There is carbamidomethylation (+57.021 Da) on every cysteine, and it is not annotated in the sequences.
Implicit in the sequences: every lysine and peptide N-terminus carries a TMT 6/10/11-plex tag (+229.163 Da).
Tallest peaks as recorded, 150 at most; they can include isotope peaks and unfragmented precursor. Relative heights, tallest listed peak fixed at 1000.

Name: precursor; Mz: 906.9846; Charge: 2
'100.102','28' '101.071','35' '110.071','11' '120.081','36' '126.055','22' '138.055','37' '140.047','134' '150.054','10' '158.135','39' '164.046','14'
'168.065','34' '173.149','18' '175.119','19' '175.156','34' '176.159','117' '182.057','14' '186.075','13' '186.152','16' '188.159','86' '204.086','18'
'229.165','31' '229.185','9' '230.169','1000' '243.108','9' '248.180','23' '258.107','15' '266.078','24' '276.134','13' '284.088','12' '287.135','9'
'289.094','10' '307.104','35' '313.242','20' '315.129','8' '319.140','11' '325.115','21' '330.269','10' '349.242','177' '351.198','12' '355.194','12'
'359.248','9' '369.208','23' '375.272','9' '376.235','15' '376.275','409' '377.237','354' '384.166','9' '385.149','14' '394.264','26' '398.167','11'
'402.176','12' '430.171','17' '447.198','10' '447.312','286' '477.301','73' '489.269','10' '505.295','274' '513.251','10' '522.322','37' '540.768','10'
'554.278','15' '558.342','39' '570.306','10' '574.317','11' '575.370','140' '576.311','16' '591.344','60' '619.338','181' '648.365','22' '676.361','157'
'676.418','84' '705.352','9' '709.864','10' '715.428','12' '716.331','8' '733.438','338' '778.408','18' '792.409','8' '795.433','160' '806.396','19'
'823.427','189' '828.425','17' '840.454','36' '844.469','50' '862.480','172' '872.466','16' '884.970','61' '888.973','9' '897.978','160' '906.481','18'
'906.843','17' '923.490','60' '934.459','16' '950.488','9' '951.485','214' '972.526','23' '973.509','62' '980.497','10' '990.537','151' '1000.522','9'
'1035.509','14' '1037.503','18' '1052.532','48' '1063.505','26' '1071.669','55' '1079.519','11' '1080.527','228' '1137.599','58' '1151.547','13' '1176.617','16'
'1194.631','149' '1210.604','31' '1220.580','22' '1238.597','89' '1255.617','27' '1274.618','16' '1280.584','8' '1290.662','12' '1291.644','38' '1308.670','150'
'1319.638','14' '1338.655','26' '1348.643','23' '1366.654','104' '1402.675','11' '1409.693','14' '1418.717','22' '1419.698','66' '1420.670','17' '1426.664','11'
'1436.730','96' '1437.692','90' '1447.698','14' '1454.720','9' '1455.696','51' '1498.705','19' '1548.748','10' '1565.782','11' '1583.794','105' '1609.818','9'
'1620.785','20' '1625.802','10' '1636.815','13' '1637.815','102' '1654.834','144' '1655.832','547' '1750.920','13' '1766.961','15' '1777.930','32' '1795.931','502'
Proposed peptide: FQNGFQEGTQAK, probability 99%
Theoretical neutral mass: 1811.9572 Da
Precursor error: -1.4 ppm
Intensity explained: 66%
Bonds covered: 11 of 11
Protein match: Ribosomal protein L37 (NEMVEDRAFT_v1g244518, A7SDI8)
Measured neutral mass: 1811.955 Da
Order not fixed by the main ion series: none
Annotated peaks:
y1	376.275
y2	447.312
y3	575.370
y4	676.418
y5	733.438
y6	862.480
y7	990.537
y8	1137.599
y9	1194.631
y10	1308.670
y11	1436.730
b1	377.237
b2	505.295
b3	619.338
b4	676.361
b5	823.427
b6	951.485
b7	1080.527
b9	1238.597
b10	1366.654
b11	1437.692
y1-NH3	359.248
y3-NH3	558.342
y5-H2O	715.428
y6-H2O	844.469
y7-H2O	972.526
y7-NH3	973.509
y9-H2O	1176.617
y10-H2O	1290.662
y10-NH3	1291.644
y11-H2O	1418.717
y11-H2O 2+	709.864
b5-NH3	806.396
b6-NH3	934.459
b7-NH3	1063.505
b9-H2O	1220.580
b10-H2O	1348.643
b11-NH3	1420.670
a1	349.242
a2	477.301
a3	591.344
a4	648.365
a5	795.433
a6	923.490
a7	1052.532
a9	1210.604
a10	1338.655
a11	1409.693
parent-H2O 2+	897.978
QN internal	243.108
QE internal	258.107
FQ internal	276.134
GTQ internal	287.135
QEG internal	315.129
NGF internal	319.140
QNGF internal	447.198
Q immonium	101.071
F immonium	120.081
intact tag	230.169

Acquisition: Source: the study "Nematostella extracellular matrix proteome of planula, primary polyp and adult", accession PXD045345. Source species: Nematostella vectensis. Enzyme: trypsin. The measurements were made on Q Exactive.